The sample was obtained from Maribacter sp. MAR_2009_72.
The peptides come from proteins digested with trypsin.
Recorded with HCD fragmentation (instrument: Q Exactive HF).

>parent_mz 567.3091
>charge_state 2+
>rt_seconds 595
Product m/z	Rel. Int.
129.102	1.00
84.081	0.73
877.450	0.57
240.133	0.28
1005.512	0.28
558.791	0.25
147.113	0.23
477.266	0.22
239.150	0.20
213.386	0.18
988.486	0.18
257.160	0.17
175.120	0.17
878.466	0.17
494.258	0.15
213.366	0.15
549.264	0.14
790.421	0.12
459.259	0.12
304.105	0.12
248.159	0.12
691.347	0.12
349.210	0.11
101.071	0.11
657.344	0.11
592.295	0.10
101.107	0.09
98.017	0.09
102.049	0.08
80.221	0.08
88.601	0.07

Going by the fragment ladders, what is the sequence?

The 2+ precursor ion, m/z 567.3091, has neutral mass 1132.604 Da.

Reading the y ions from the C-terminus, with water plus a proton (19.018) as the start:
y1 147.113: +128.095 = K
y2 248.159: +101.046 = T
y3 349.210: +101.051 = T
y4 477.266: +128.056 = Q
y5 592.295: +115.029 = D
y7 790.421: +198.126 = perhaps V + V
y8 877.450: +87.029 = S
y9 1005.512: +128.062 = Q
From the last y ion to the intact peptide (MH+): 128.10 = K

b series, read from the N-terminus, starting from a proton (1.007):
b2 257.160: +256.153 = tentatively K + Q, order unknown
b? 657.344: +400.184 = a gap that this step does not resolve

What the steps support is KQS<198.126>DQTTK; they leave the rest open.

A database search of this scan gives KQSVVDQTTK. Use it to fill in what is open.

198.126 = VV (calculated 198.137)
The whole peptide comes to 1132.609 Da, against 1132.604 measured.

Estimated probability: 0.90
Peak identities:
129.10: y1-H2O
84.08: immonium K-NH3
877.45: y8
240.13: b2-NH3
1005.51: y9
558.79: prec-NH3^2
147.11: y1
477.27: y4
239.15: b2-H2O
988.49: y9-NH3
257.16: b2
494.26: b9^2
790.42: y7
459.26: y4-H2O
248.16: y2
349.21: y3
101.07: immonium Q
657.34: b6
592.30: y5
101.11: a1